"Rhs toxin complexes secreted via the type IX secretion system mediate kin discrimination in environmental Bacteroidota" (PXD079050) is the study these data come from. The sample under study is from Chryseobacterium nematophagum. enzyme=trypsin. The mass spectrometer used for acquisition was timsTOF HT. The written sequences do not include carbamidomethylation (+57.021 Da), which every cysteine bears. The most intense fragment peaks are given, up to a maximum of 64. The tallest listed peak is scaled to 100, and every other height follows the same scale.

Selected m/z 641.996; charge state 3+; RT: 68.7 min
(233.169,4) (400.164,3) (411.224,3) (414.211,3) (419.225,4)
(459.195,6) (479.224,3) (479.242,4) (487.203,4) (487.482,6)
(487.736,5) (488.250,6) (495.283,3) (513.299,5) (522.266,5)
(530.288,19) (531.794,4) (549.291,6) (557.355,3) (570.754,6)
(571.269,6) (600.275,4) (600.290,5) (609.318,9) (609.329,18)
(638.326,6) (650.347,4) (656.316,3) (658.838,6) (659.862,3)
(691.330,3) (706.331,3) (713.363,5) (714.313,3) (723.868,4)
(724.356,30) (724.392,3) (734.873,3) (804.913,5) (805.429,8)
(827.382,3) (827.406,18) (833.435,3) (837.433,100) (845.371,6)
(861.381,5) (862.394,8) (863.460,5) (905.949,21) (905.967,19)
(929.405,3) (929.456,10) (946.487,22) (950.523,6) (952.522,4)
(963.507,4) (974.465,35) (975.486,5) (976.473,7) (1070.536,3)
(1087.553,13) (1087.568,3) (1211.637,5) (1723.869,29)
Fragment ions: [(609.329, "y_5"), (724.356, "y_6 +D"), (837.433, "y_7 +L"), (419.225, "y_7++"), (950.523, "y_8 +I"), (549.291, "y_9++ +F"), (1211.637, "y_10 +N"), (804.913, "y_13++ +FHI"), (1723.869, "y_14 +D"), (905.949, "y_15++ +S"), (600.275, "b_5"), (713.363, "b_6 +I"), (827.406, "b_7 +N"), (414.211, "b_7++"), (974.465, "b_8 +F"), (487.736, "b_8++"), (1087.553, "b_9 +I"), (706.331, "y_6-H2O"), (479.224, "b_8-NH3++"), (1070.536, "b_9-NH3"), (400.164, "internal DFH")]
Candidates:
1. LSDFHINFILDDISFK (confidence 0.99)
Calculated monoisotopic mass: 1922.9778 Da
Stretches of unproven order: F4-H5, D12-K16